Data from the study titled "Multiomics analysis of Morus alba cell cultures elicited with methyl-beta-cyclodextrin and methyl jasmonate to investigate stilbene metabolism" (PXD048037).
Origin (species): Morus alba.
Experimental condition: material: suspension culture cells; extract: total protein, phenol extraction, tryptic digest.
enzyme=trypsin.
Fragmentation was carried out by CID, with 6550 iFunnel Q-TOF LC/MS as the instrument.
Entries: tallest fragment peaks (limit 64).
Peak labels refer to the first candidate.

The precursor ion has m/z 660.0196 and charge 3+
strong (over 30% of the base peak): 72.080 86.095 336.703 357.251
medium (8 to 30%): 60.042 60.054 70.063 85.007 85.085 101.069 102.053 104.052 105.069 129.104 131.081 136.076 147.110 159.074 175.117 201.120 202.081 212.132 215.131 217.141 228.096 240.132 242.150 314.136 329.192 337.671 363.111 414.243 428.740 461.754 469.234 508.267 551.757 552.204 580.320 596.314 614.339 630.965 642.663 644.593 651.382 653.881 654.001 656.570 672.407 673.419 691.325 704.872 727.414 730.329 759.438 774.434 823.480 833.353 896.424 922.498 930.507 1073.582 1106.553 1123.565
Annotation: imm P = 70.06; imm L/I = 86.10; imm Q = 101.07; imm M = 104.05; y1-H2O = 129.10; imm Y = 136.08; y1 = 147.11; b5++ = 242.15; y6++ = 336.70; y3 = 357.25; y8++ = 461.75; b6-H2O = 596.31; b6 = 614.34; y6 = 672.41; b7 = 727.41; y7 = 759.44; y8 = 922.50; y10-NH3 = 1106.55; y10 = 1123.57
Match: LKGPSMIQSNYSPAFPLK (high)
Modified residues: none
Monoisotopic mass: 1977.0394 Da
Backbone bonds with an ion: 9 of 17
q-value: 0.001
Protein match: Putative oxidoreductase (L484_027144, W9S144)
Observed mass: 1977.037 Da
Order not fixed by the main ion series: L1-S5, S9-N10, P13-F15, P16-L17